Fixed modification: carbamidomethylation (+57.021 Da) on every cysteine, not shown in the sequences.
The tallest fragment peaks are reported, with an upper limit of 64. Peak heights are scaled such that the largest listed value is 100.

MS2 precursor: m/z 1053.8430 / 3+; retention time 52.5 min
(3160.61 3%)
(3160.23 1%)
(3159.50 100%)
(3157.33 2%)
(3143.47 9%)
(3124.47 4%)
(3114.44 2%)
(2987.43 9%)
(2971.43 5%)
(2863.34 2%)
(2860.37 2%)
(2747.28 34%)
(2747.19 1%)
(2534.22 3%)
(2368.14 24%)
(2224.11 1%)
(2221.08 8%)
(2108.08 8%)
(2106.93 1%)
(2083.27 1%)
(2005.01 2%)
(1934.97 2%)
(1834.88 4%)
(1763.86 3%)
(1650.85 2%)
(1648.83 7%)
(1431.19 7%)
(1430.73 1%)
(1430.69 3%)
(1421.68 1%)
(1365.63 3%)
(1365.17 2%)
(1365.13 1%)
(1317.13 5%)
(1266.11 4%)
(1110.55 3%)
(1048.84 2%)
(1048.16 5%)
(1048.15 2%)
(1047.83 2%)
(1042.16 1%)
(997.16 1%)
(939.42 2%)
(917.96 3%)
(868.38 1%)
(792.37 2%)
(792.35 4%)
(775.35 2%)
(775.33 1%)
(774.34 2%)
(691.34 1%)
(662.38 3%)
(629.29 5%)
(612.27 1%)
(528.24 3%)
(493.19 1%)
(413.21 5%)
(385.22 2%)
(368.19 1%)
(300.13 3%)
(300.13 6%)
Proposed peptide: GNQIDTYFDTAVADPFRDLENDSQATKK
Confidence: 0.90
Runners-up: none
Formula: C136H207N37O50
Calculated monoisotopic mass: 3158.4793 Da
Share of listed intensity explained: 75%
Cleavages seen: 11 of 27
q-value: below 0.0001
Annotation: b3 at 300.13; a4 at 385.22; b4 at 413.21; b5 at 528.24; b6-NH3 at 612.27; b6 at 629.29; y6 at 662.38; b7-H2O at 774.34; b7-NH3 at 775.33; b7 at 792.35; y16++ at 917.96; b8 at 939.42; precursor-H2O+++ at 1047.83; precursor-NH3+++ at 1048.16; y22++ at 1266.11; y24-H2O++ at 1365.13; y24-NH3++ at 1365.63; y25-H2O++ at 1421.68; y25++ at 1430.69; y25++ iso1 at 1431.19; y14 at 1648.83; y15 at 1763.86; y16 at 1834.88; y18 at 2005.01; y20 at 2221.08; y21 at 2368.14; y24 at 2747.28; y25 at 2860.37; y26-NH3 at 2971.43; precursor at 3159.50

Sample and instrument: This one is from Chryseobacterium nematophagum. Sample details: material: culture supernatant (secreted proteins); time: overnight culture; extract: TCA precipitation. Enzymatic digestion was performed using trypsin. Mass spectrometer used: timsTOF HT.